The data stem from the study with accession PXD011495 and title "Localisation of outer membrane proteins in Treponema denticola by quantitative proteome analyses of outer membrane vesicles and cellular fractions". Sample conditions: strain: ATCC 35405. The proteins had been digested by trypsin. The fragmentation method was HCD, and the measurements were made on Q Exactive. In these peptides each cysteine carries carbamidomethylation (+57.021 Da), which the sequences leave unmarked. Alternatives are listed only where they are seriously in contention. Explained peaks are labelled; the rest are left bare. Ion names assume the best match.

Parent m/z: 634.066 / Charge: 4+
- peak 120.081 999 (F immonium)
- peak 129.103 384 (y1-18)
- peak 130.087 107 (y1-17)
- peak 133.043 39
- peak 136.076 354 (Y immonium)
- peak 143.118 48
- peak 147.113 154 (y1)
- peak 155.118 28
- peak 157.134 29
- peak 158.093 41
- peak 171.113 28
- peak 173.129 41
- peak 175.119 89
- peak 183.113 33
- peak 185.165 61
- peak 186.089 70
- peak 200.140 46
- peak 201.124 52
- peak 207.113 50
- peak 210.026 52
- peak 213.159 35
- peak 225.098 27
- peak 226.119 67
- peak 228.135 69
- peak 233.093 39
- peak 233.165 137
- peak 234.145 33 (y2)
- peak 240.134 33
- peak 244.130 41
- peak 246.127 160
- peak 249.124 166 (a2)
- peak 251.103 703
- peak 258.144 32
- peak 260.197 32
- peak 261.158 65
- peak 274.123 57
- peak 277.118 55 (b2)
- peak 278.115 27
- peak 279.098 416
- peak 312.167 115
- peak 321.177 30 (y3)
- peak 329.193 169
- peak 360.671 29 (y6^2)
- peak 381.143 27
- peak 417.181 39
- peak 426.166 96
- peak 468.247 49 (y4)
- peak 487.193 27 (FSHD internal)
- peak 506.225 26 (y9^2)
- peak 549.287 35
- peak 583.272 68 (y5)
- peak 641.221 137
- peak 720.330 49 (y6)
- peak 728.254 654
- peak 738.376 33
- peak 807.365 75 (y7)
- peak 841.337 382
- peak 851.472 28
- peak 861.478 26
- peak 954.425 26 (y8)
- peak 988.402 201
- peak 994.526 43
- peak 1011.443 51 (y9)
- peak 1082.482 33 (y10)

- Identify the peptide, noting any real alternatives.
  FEDKSKYNLVINAGFSHDFSSK - very strong, 99%

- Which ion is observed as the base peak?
  At m/z 120.081 the ion is F immonium, which denotes the immonium ion of phenylalanine.